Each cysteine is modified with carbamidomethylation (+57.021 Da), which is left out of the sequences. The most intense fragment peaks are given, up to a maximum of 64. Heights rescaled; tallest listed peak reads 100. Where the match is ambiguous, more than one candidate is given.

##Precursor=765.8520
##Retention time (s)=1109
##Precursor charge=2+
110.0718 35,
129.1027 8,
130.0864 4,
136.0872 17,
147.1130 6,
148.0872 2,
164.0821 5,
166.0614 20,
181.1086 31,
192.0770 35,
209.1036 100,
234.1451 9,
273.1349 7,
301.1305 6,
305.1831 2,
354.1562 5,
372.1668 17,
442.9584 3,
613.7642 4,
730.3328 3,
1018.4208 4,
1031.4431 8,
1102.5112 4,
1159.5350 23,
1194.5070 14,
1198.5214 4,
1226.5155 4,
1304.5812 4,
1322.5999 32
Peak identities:
y1 +K 147.11
y2 +S 234.15
y3 +A 305.18
y10 1102.51
y11 +G 1159.54
y12 +Y 1322.60
y13(2+) +H 730.33
b2 +AH 209.10
b3 +Y 372.17
b11 1226.52
b11(2+) 613.76
y1-18 129.10
y1-17 130.09
y12-18 1304.58
b3-18 354.16
a2 181.11
a11 1198.52
int. HY-28 273.13
int. HY 301.13
imm. H 110.07
Peptide: AHYGGFTVQNEASK and a sodium ion in place of a proton (+21.982 Da), position not fixed by the fragments
ID confidence: 90%
Source protein: Fibrinogen beta chain (Fgb, Q8K0E8)
Position in protein: 344-357

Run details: The sample derives from Mus musculus. Conditions of this sample: material: plantaris tendon; genotype: wild type; treatment: mechanical overload; time: 7 days overload; extract: 4 M guanidine-HCl soluble fraction. Digested with trypsin. Analysis was carried out on Q Exactive.